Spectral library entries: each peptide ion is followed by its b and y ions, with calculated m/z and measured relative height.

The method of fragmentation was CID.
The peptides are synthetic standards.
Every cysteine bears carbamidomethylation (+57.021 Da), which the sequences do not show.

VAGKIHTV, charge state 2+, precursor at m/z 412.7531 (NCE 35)
171.113 27 b2
219.134 16 y2
228.134 1 b3
235.142 3 y4++
299.190 7 y5++
303.690 3 b6++
327.700 26 y6++
354.214 72 b7++
356.229 7 b4
363.219 100 y7++
469.313 9 b5
597.372 2 y5
606.372 24 b6
654.393 65 y6
707.420 7 b7
725.430 18 y7

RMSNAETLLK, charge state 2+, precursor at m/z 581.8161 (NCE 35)
260.197 20 y2
288.149 3 b2
373.281 14 y3
375.181 3 b3
395.679 14 b7++
438.245 3 y8++
452.221 8 b8++
474.329 37 y4
489.224 10 b4
503.766 2 y9++
508.763 8 b9++
560.261 29 b5
603.371 3 y5
674.408 3 y6
689.304 44 b6
788.451 2 y7
790.351 34 b7
875.483 12 y8
903.435 100 b8
1006.524 7 y9
1016.519 100 b9

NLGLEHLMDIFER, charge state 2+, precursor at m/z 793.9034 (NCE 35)
228.134 3 b2
285.156 13 b3
304.162 2 y2
398.240 3 b4
451.230 16 y3
527.282 6 b5
530.766 14 y8++
564.314 83 y4
595.287 6 y9++
651.829 6 y10++
664.341 23 b6
679.341 27 y5
680.340 100 y11++
736.882 29 y12++
777.425 40 b7
810.381 59 y6
908.466 11 b8
923.466 58 y7
1023.493 55 b9
1060.524 86 y8
1136.577 16 b10
1189.567 56 y9
1283.645 5 b11
1302.651 7 y10
1359.673 20 y11
1412.688 8 b12

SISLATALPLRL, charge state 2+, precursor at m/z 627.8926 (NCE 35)
201.123 2 b2
288.155 5 b3
401.287 2 y3
472.277 8 b5
498.340 100 y4
527.835 5 y10++
562.345 38 b11++
573.324 5 b6
584.377 6 y11++
611.424 43 y5
644.361 8 b7
682.461 16 y6
757.445 29 b8
783.509 26 y7
854.546 12 y8
967.582 5 b10
1054.662 6 y10